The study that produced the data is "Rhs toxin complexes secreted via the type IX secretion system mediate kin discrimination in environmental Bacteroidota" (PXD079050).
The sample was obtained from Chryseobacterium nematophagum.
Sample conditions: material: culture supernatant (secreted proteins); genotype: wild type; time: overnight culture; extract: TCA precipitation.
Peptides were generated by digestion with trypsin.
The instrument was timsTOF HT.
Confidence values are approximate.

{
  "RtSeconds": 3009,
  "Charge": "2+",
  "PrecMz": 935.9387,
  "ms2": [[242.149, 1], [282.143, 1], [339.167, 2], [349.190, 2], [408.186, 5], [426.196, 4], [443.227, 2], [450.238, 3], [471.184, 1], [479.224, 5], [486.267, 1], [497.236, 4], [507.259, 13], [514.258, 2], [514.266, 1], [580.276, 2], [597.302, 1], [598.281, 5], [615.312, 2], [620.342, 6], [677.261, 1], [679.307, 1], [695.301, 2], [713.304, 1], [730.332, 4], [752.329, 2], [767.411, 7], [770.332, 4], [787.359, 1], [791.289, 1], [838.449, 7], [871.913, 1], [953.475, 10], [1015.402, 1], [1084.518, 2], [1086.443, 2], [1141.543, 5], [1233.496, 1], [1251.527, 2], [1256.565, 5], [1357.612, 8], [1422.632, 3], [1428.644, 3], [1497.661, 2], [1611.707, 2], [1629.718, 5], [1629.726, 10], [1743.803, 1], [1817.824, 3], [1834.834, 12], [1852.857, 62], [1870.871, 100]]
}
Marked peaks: 349.190: y3 +MAK, 450.238: y4 +T, 507.259: y5 +G, 620.342: y6 +L, 767.411: y7 +F, 838.449: y8 +A, 953.475: y9 +D, 1084.518: y10 +M, 1141.543: y11 +G, 1256.565: y12 +D, 1357.612: y13 +T, 679.307: y13++, 1428.644: y14 +A, 1629.726: y17 +GGS, 871.913: y18++ +I, 242.149: b2 +QI, 443.227: b5 +GGS, 514.258: b6 +A, 615.312: b7 +T, 730.332: b8 +D, 787.359: b9 +G, 1251.527: b13, 1497.661: y15-H2O, 1611.707: y17-H2O, 282.143: b3-NH3, 339.167: b4-NH3, 426.196: b5-NH3, 497.236: b6-NH3, 597.302: b7-H2O, 598.281: b7-NH3, 713.304: b8-NH3, 770.332: b9-NH3, 1015.402: b11-H2O, 1086.443: b12-H2O, 486.267: a6, 1870.871: p
Top hit: QIGGSATDGMDAFLGTMAK - 0.99
PTMs: none | Molecular formula: C78H127N21O28S2 | Calculated mass: 1869.8601 Da | Explained intensity: 68% | Neutral mass: 1869.863 Da | Stretches of unproven order: G3-S5, M17-K19